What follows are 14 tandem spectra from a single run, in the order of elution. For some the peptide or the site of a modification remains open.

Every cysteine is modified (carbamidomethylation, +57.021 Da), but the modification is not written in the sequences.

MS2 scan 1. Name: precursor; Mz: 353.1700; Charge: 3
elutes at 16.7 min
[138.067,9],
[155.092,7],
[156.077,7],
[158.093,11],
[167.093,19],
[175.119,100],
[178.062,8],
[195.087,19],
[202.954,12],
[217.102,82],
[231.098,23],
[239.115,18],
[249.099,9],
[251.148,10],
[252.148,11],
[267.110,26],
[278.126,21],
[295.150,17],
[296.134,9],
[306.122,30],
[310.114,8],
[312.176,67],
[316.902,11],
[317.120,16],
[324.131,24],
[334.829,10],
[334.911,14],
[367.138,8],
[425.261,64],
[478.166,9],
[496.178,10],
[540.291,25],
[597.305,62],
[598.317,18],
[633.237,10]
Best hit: HEGHGDLHR
Estimated probability: 99%
Molecular formula: C43H64N18O14
Explained intensity: 72%
Backbone bonds with an ion: 7 of 8
Peptide ends: one end was not made by the enzyme
Peaks accounted for: y(1)-NH3 = 158.093; int(GH-CO) = 167.093; y(1) = 175.119; int(GH) = 195.087; b(4)^2 = 231.098; a(2) = 239.115; b(2)-H2O = 249.099; int(LH) = 251.148; b(2) = 267.110; y(2)-NH3 = 295.150; a(3) = 296.134; b(3)-H2O = 306.122; int(HGD) = 310.114; y(2) = 312.176; b(6)^2 = 317.120; b(3) = 324.131; int(GHGD) = 367.138; y(3) = 425.261; y(4) = 540.291; y(5) = 597.305; b(6) = 633.237

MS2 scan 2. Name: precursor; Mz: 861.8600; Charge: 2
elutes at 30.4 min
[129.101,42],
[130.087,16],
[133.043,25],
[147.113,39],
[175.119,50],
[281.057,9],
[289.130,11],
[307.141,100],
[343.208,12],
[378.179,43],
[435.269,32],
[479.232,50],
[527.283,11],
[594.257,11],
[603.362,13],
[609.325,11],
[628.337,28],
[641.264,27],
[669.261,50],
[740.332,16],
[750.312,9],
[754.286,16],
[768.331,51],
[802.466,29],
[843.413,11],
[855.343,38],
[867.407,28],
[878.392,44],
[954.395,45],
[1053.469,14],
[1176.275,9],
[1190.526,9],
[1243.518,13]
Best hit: GSGSNEHVVTCDTACK picked at isotope +1
Estimated probability: 99%
Molecular formula: C66H108N22O28S2
Explained intensity: 70%
Backbone bonds with an ion: 10 of 15
Taxon: Rattus norvegicus
Peaks accounted for: y(1)-H2O = 129.101; y(1)-NH3 = 130.087; imm C(cam) = 133.043; y(1) = 147.113; y(2) = 307.141; y(3) = 378.179; y(4) = 479.232; y(5) = 594.257; a(7) = 641.264; b(7) = 669.261; a(8) = 740.332; b(8)-H2O = 750.312; y(6) = 754.286; b(8) = 768.331; y(7) = 855.343; b(9) = 867.407; y(8) = 954.395; y(9) = 1053.469; y(10) = 1190.526; b(12) = 1243.518

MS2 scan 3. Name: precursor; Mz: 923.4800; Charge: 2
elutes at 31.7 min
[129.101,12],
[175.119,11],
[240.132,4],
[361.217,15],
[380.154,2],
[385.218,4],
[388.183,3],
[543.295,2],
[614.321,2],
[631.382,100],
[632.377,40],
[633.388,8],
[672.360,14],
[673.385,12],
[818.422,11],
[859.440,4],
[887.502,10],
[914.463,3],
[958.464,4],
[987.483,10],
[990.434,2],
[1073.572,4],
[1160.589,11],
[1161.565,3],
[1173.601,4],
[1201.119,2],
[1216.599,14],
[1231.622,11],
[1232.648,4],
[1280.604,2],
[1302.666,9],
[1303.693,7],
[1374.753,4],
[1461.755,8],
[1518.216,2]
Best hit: KQQSAAASADSKPVDVSR picked at isotope +1
Estimated probability: 99%
Molecular formula: C75H129N25O29
Explained intensity: 31%
Backbone bonds with an ion: 9 of 17
Taxon: Rattus norvegicus
Peaks accounted for: y(1) = 175.119; b(2)-NH3 = 240.132; y(3) = 361.217; b(3) = 385.218; b(5) = 543.295; b(6) = 614.321; y(6) = 672.360; y(8) = 887.502; parent-NH3^2 = 914.463; b(10) = 958.464; y(10) = 1073.572; y(11) = 1160.589; b(12) = 1173.601; y(12) = 1231.622; y(13) = 1302.666

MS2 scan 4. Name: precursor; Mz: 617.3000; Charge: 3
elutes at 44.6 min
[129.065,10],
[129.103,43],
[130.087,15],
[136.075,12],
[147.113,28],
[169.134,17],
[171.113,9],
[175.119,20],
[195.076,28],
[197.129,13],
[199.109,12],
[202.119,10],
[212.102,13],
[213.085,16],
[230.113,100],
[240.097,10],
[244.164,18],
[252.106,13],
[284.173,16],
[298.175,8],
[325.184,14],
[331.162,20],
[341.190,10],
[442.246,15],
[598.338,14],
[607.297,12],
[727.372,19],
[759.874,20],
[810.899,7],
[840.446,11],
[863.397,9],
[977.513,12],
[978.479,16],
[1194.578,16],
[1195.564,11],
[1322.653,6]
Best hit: TQTPVQGCHLEGVTGHK picked at isotope +1
Estimated probability: 45%
Also possible: TQTPVQ[Deamidated]GCHLEGVTGHK [40%]
A deamidated peptide is hard to tell from a heavier isotope of the unmodified one.
Taxon: Rattus norvegicus
Peaks accounted for under the best match: y(1)-H2O = 129.103; y(1)-NH3 = 130.087; y(1) = 147.113; int(PV-CO) = 169.134; int(TP-CO) = 171.113; int(PV) = 197.129; int(TP) = 199.109; a(2) = 202.119; b(2)-H2O = 212.102; b(2)-NH3 = 213.085; b(2) = 230.113; y(2) = 284.173; int(TPV) = 298.175; b(3) = 331.162; y(3) = 341.190; y(4) = 442.246; y(6) = 598.338; y(7) = 727.372; y(14)^2 = 759.874; y(8) = 840.446; y(9) = 977.513; y(11) = 1194.578; y(12) = 1322.653

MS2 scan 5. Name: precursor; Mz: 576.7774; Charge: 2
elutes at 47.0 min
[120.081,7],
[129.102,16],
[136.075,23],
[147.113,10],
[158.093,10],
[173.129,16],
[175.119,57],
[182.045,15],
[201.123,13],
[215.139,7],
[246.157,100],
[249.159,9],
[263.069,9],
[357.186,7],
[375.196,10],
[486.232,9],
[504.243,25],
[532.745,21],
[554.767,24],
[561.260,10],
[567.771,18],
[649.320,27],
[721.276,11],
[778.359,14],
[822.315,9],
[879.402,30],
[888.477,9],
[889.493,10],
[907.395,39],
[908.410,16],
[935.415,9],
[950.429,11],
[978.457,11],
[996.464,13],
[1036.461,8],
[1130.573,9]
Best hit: VTLTPDEEAR with a sodium ion in place of a proton (+21.982 Da); the site is not settled
Estimated probability: 90%
Peaks accounted for: y(1)-NH3 = 158.093; a(2) = 173.129; y(1) = 175.119; b(2) = 201.123; int(TL) = 215.139; y(2) = 246.157; y(3)-H2O = 357.186; y(3) = 375.196; y(4)-H2O = 486.232; y(4) = 504.243; parent-H2O^2 = 567.771; b(6) = 649.320; y(6)-NH3 = 721.276; b(7) = 778.359; y(7)-NH3 = 822.315; a(8) = 879.402; b(8) = 907.395; y(8)-NH3 = 935.415; b(9) = 978.457; y(9)-NH3 = 1036.461

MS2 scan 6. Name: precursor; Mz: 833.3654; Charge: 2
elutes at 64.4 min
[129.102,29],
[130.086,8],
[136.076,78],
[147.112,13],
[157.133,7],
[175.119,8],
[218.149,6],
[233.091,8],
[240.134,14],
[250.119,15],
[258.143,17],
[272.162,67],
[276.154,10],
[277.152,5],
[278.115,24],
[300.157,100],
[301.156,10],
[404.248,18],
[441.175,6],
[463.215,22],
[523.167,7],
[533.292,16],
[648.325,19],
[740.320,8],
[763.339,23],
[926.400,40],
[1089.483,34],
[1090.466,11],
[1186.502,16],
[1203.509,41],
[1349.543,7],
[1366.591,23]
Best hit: [Formyl]-TGLYNYYDDEKEK
Estimated probability: 90%
Molecular formula: C74H104N16O28
Explained intensity: 91%
Backbone bonds with an ion: 10 of 12
Taxon: Rattus norvegicus
Peaks accounted for: y(1)-H2O = 129.102; y(1)-NH3 = 130.086; imm Y = 136.076; y(1) = 147.112; int(YN-CO) = 250.119; y(2)-H2O = 258.143; a(3) = 272.162; y(2) = 276.154; int(LY) = 277.152; int(YN) = 278.115; b(3) = 300.157; y(3) = 404.248; int(YNY) = 441.175; b(4) = 463.215; int(YDDE) = 523.167; y(4) = 533.292; y(5) = 648.325; b(6) = 740.320; y(6) = 763.339; y(7) = 926.400; y(8) = 1089.483; y(9)-NH3 = 1186.502; y(9) = 1203.509; y(10)-NH3 = 1349.543; y(10) = 1366.591

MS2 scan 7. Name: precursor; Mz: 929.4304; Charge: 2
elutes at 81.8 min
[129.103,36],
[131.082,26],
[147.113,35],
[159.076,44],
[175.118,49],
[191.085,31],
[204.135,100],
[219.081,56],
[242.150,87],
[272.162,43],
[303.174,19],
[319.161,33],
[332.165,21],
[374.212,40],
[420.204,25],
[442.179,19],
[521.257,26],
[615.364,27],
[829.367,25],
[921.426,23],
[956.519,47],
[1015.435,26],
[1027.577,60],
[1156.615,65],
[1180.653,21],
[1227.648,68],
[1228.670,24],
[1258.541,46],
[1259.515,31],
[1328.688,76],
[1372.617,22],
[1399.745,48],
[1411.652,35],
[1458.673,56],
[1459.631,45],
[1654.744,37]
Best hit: no confident match

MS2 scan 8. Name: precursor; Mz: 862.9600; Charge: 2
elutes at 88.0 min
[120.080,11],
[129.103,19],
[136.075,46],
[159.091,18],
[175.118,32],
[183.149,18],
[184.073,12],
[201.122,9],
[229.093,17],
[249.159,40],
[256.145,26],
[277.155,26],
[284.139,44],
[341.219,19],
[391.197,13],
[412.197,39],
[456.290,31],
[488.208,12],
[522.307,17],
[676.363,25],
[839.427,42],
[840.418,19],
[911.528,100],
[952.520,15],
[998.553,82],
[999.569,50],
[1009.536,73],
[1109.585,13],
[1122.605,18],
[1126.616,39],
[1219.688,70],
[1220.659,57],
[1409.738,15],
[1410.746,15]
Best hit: LYNNPIGLYSAETLR picked at isotope +1
Estimated probability: 98%
Molecular formula: C78H122N20O24
Explained intensity: 38%
Backbone bonds with an ion: 9 of 14
Taxon: Rattus norvegicus
Peaks accounted for: imm Y = 136.075; y(1) = 175.118; a(2) = 249.159; b(2) = 277.155; b(3) = 391.197; b(4)-NH3 = 488.208; y(6) = 676.363; y(7) = 839.427; y(8) = 952.520; y(9) = 1009.536; y(10) = 1122.605; y(11) = 1219.688

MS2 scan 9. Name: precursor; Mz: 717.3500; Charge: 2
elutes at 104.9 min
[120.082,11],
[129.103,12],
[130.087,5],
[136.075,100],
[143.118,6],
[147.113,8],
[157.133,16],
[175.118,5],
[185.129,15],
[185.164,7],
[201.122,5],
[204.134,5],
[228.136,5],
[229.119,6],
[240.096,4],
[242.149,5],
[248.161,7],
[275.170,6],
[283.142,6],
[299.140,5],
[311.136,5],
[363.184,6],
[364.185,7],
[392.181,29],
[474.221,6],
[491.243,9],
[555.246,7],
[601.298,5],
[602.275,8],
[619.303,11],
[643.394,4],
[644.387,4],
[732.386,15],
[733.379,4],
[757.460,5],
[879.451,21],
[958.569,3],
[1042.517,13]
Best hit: [Formyl]-SLYYFIQQDTK
Estimated probability: 90%
Molecular formula: C67H96N14O21
Explained intensity: 76%
Backbone bonds with an ion: 9 of 10
Peaks accounted for: imm F = 120.082; y(1)-H2O = 129.103; y(1)-NH3 = 130.087; imm Y = 136.075; y(1) = 147.113; a(2) = 201.122; b(2) = 229.119; int(IQ) = 242.149; y(2) = 248.161; int(YF-CO) = 283.142; int(YF) = 311.136; y(3) = 363.184; a(3) = 364.185; b(3) = 392.181; y(4)-NH3 = 474.221; y(4) = 491.243; b(4) = 555.246; y(5)-H2O = 601.298; y(5)-NH3 = 602.275; y(5) = 619.303; y(6) = 732.386; y(7) = 879.451; y(8) = 1042.517

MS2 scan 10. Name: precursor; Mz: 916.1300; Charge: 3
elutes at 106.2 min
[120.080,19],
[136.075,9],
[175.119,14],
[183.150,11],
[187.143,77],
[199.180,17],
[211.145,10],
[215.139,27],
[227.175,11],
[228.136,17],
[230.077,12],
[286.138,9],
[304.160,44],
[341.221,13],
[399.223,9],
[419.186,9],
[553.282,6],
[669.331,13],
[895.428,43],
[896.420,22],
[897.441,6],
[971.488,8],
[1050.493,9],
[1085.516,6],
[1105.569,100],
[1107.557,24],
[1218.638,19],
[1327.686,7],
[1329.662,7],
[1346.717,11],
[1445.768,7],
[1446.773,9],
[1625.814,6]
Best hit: TLNDDENVDGLLVQLPLPEHIDER picked at isotope +2
Estimated probability: 80%
Peaks accounted for: y(1) = 175.119; int(LP-CO) = 183.150; a(2) = 187.143; int(LL-CO) = 199.180; int(LP) = 211.145; b(2) = 215.139; int(LL) = 227.175; int(LN) = 228.136; int(ND) = 230.077; int(DGL) = 286.138; y(2) = 304.160; int(DGLL) = 399.223; y(3) = 419.186; y(9)^2 = 553.282; y(5) = 669.331; y(7) = 895.428; y(9) = 1105.569; y(10) = 1218.638; y(11)-NH3 = 1329.662; y(11) = 1346.717; y(12) = 1445.768; y(12) 13C = 1446.773

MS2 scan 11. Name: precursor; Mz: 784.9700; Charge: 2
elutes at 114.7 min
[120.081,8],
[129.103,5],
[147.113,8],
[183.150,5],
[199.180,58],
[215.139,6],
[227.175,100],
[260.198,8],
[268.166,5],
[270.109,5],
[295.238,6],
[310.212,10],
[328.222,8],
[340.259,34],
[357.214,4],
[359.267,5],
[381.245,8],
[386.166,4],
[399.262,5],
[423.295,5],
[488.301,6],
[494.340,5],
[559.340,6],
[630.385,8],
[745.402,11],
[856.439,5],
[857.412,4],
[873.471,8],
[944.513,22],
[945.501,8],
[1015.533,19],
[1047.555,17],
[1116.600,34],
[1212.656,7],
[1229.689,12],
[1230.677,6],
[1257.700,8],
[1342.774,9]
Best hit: ILLLTAAQDAAEVLK
Estimated probability: 99%
Molecular formula: C71H125N17O22
Explained intensity: 82%
Backbone bonds with an ion: 13 of 14
Taxon: Rattus norvegicus
Peptide ends: one end was not made by the enzyme
Peaks accounted for: y(1)-H2O = 129.103; y(1) = 147.113; a(2) = 199.180; int(LT) = 215.139; b(2) = 227.175; y(2) = 260.198; int(LLT-H2O) = 310.212; int(LLT) = 328.222; b(3) = 340.259; int(LTAA) = 357.214; y(3) = 359.267; int(AAQD) = 386.166; int(LLTA) = 399.262; y(4) = 488.301; y(5) = 559.340; y(6) = 630.385; y(7) = 745.402; y(8)-NH3 = 856.439; y(8) = 873.471; y(9) = 944.513; y(10) = 1015.533; y(11) = 1116.600; y(12)-NH3 = 1212.656; y(12) = 1229.689; y(13) = 1342.774

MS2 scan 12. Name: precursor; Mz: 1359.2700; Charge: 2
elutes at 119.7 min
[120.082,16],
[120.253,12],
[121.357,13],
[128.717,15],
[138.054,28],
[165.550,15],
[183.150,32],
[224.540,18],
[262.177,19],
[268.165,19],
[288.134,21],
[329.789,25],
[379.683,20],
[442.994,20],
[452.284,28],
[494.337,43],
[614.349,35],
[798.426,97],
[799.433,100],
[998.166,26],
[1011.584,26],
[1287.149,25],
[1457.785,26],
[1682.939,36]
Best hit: AILGPILLDQPLDGVTTSLPSPEQLK picked at isotope +2
Estimated probability: 60%
Peaks accounted for: int(LGP) = 268.165; b(5) = 452.284; y(5) = 614.349; y(7) = 798.426; y(7) 13C = 799.433

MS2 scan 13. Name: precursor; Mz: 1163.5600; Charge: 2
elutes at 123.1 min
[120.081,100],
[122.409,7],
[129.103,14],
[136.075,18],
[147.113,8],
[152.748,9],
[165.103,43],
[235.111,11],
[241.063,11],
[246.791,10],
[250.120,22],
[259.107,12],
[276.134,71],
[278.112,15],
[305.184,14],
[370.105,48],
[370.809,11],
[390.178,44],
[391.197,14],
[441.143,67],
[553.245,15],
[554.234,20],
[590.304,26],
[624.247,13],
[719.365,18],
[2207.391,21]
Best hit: FQNYLTMDGFLLYELGDTGK picked at isotope +1
Estimated probability: 90%
Molecular formula: C107H157N23O33S
Explained intensity: 59%
Backbone bonds with an ion: 7 of 19
Peaks accounted for: imm F = 120.081; y(1)-H2O = 129.103; imm Y = 136.075; y(1) = 147.113; int(NY-CO) = 250.120; b(2)-NH3 = 259.107; b(2) = 276.134; int(NY) = 278.112; y(3) = 305.184; b(3) = 390.178; int(NYL) = 391.197; b(4) = 553.245; y(6) = 590.304; y(7) = 719.365

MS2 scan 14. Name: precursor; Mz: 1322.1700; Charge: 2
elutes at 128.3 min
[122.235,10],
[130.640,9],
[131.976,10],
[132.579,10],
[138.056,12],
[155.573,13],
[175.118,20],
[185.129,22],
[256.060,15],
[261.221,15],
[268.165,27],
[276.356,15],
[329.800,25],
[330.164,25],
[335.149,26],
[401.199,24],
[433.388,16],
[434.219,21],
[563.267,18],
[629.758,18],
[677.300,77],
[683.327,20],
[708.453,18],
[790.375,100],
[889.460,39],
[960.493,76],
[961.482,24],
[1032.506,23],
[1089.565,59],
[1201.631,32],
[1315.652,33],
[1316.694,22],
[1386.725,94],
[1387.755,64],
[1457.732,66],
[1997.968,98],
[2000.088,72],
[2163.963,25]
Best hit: IATLDMPSDQLAANLQAVINEVCR picked at isotope +1
Estimated probability: 98%
Molecular formula: C111H188N32O38S2
Explained intensity: 59%
Backbone bonds with an ion: 13 of 23
Taxon: Rattus norvegicus
Peaks accounted for: y(1) = 175.118; b(2) = 185.129; b(3)-H2O = 268.165; int(TLD) = 330.164; y(2) = 335.149; int(ATLD) = 401.199; y(3) = 434.219; y(4) = 563.267; y(5) = 677.300; y(6) = 790.375; y(7) = 889.460; y(8) = 960.493; y(10) = 1201.631; y(12) = 1386.725; y(13) = 1457.732; y(18) = 1997.968

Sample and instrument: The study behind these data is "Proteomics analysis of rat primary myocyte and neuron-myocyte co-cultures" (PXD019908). Sample origin: Rattus norvegicus. The study asks how sympathetic neurons affect cardiomyocyte network dynamics and conduction, using neonatal rat cardiomyocyte monocultures and sympathetic stellate neuron–cardiomyocyte co-cultures. Label-free proteomics compared co-cultures with myocyte monocultures. Only the co-culture runs are in this set. The sample: material: neonatal cardiomyocyte and sympathetic neuron co-culture cells; treatment: co-culture with sympathetic stellate neurons. Digestion enzyme: trypsin. Source instrument: Q Exactive.